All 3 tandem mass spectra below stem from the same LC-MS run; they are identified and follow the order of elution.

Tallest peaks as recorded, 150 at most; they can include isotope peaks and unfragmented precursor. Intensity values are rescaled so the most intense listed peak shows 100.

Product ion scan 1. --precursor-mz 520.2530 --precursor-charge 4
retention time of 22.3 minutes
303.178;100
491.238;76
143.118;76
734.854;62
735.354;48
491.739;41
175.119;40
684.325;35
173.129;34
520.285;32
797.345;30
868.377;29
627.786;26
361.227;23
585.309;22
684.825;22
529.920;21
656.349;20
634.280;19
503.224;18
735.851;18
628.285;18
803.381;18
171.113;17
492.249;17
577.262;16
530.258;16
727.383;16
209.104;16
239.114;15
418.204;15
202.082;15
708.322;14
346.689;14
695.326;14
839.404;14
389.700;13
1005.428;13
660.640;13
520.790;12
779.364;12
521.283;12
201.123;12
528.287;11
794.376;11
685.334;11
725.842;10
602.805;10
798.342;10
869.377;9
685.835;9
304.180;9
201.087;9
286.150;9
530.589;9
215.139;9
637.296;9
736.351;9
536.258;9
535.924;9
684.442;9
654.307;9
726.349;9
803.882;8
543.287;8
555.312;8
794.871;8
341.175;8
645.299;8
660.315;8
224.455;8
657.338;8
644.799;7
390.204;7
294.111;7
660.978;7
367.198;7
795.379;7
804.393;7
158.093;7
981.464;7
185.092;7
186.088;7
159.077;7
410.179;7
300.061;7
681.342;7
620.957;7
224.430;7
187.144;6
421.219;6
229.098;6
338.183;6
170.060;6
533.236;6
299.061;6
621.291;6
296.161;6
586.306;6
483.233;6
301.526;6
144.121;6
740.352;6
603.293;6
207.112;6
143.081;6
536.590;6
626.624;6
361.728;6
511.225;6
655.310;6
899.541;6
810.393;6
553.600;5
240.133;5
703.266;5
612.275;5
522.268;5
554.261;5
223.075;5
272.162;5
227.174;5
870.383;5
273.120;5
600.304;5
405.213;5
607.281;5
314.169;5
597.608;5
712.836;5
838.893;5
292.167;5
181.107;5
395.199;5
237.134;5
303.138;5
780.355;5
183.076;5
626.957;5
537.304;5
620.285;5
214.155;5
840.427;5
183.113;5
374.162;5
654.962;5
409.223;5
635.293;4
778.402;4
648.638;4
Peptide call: VTSNAHTLTGDGQAAC(+57.02)YRR
Match confidence: 0.99
Error: +3.3 ppm
Matched intensity: 37%
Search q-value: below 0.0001
Protein: Succinate dehydrogenase flavoprotein subunit (sdhA, A0ABY6ICP4)
Organism: Streptomyces peucetius
Neutral mass: 2076.983 Da
Order not fixed by the main ion series: G10-D11, G12-A15, C16-R18
Peak assignments:
y1-NH3 158.093
a2 173.129
y1 175.119
b2-H2O 183.113
b2 201.123
int. LTG 272.162
int. SNA 273.120
int. SNAH 410.179
b10-NH3++ 483.233
y8++ 491.238
y8++ iso1 491.739
y14+++ 535.924
y14+++ iso1 536.258
y14+++ iso2 536.590
y10++ 577.262
y16+++ 597.608
y17+++ 626.624
y17+++ iso1 626.957
y11++ 627.786
y11++ iso1 628.285
b18+++ 635.293
y4-NH3 637.296
y4 654.307
y4 iso1 655.310
y18+++ 660.315
y12++ 684.325
y12++ iso1 684.825
y5-NH3 708.322
b15++ 712.836
y13-H2O++ 725.842
y13-H2O++ iso1 726.349
y13++ 734.854
y13++ iso1 735.354
y13++ iso2 735.851
y13++ iso3 736.351
y6-NH3 779.364
y14-H2O++ 794.376
y14-H2O++ iso1 794.871
y14-H2O++ iso2 795.379
y14++ 803.381
y14++ iso1 803.882
y15++ 838.893
y8 981.464

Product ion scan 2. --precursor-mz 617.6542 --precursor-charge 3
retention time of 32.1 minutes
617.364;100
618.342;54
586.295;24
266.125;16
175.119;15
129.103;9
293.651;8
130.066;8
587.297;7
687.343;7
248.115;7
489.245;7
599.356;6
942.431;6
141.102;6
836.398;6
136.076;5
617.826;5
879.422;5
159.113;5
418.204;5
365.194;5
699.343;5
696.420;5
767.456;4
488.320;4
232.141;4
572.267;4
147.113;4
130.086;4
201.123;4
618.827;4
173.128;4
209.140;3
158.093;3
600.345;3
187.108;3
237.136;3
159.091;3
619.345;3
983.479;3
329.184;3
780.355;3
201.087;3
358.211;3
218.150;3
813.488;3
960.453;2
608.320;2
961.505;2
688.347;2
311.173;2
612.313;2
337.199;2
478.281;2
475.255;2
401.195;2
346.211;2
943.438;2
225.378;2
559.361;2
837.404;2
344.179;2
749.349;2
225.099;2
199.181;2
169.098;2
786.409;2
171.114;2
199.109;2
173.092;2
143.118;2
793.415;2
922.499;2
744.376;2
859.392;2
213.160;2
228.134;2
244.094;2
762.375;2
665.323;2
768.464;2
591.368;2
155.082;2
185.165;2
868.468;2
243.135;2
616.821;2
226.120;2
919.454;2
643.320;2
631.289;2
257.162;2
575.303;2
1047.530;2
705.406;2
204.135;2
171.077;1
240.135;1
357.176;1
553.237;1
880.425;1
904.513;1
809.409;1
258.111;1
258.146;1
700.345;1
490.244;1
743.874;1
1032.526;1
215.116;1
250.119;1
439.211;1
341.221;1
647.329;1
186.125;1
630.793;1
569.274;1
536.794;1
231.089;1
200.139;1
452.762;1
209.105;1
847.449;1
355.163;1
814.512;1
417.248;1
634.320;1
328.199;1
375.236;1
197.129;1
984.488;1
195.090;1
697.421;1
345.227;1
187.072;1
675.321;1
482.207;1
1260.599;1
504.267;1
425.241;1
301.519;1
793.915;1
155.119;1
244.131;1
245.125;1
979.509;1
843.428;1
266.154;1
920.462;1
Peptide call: GAHVLINYFHSHEQAK
Match confidence: 0.90
Error: +9.9 ppm
Matched intensity: 20%
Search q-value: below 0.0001
Neutral mass: 1849.941 Da
Order not fixed by the main ion series: G1-H3
Peak assignments:
y1-H2O 129.103
y1-NH3 130.086
immonium Y 136.076
y1 147.113
y2-H2O 200.139
y2-NH3 201.123
y2 218.150
b3-H2O 248.115
b3 266.125
y3-H2O 328.199
y3-NH3 329.184
a4 337.199
int. LIN 341.221
y3 346.211
b4 365.194
y4 475.255
b5 478.281
b6 591.368
y5 612.313
y10++ 630.793
y10++ iso1 631.289
y11++ 687.343
y6 699.343
y6 iso1 700.345
b7 705.406
y12++ 743.874
b13-H2O++ 744.376
y13++ 793.415
y13++ iso1 793.915
y7 836.398
y7 iso1 837.404
b8 868.468
y8 983.479
y8 iso1 984.488
y10 1260.599

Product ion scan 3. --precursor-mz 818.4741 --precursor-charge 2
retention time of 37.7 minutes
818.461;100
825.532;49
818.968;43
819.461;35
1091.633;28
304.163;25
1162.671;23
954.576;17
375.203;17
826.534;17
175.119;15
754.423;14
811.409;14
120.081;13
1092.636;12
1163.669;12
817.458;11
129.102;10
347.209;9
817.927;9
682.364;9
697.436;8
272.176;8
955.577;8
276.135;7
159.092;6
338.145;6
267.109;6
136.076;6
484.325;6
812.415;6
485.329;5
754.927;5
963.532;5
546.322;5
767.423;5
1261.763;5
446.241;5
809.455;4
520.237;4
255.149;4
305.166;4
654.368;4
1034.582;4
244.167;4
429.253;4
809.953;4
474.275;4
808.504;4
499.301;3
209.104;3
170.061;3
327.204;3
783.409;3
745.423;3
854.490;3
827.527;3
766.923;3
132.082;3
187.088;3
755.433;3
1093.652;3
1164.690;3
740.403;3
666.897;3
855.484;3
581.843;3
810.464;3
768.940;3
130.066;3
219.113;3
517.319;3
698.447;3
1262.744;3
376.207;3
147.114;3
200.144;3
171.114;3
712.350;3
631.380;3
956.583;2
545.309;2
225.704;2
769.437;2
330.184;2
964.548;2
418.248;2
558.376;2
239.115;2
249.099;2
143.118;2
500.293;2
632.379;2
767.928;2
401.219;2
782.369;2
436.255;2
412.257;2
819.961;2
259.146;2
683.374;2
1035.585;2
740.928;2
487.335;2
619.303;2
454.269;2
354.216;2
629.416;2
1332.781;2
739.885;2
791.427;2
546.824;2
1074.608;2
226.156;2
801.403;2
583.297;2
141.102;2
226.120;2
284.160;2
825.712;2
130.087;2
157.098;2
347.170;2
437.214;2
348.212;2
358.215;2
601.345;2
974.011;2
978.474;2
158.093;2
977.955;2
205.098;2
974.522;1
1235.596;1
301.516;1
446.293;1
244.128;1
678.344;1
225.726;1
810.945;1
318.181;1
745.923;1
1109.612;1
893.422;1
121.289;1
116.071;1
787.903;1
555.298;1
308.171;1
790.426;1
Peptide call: VGFAVAHEPVAAALRK
Match confidence: 0.99
Error: +4.9 ppm
Matched intensity: 46%
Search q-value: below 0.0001
Protein: Aromatic amino acid aminotransferase (hisC, A0ABY6I8B5)
Organism: Streptomyces peucetius
Neutral mass: 1634.934 Da
Order not fixed by the main ion series: P9-V10, A13-R15
Peak assignments:
immonium F 120.081
a2 129.102
y1-NH3 130.087
int. AV-CO 143.118
y1 147.114
b2 157.098
int. AV 171.114
int. GF 205.098
int. AH 209.104
int. FA 219.113
int. HE-CO 239.115
int. HE-H2O 249.099
int. HE 267.109
int. GFA 276.135
b3 304.163
b3 iso1 305.166
int. VAH 308.171
int. FAV 318.181
int. AAAL 327.204
int. AHE 338.145
a4 347.209
a4 iso1 348.212
b4 375.203
b4 iso1 376.207
int. VAHE 437.214
b5 474.275
y4 487.335
a6 517.319
b6 545.309
y10++ 546.322
y10++ iso1 546.824
y5 558.376
y11++ 581.843
y6 629.416
y12++ 631.380
y13++ 666.897
b7 682.364
b15++ 745.423
b15++ iso1 745.923
y15++ 768.940
y15++ iso1 769.437
y8-NH3 808.504
prec-H2O++ 809.455
prec-H2O++ iso1 809.953
b8 811.409
b8 iso1 812.415
y8 825.532
y8 iso1 826.534
y9 954.576
y9 iso1 955.577
y9 iso2 956.583
y10-NH3 1074.608
y10 1091.633
y10 iso1 1092.636
y11 1162.671
y11 iso1 1163.669
y12 1261.763
y13 1332.781

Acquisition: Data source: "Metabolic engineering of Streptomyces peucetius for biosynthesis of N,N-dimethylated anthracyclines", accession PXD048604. organism=Streptomyces peucetius subsp. caesius. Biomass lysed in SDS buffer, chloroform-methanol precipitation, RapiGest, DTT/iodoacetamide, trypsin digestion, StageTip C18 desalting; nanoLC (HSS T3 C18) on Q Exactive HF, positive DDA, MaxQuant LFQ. The proteins underwent trypsin digestion. Which instrument and fragmentation? Q Exactive HF and HCD.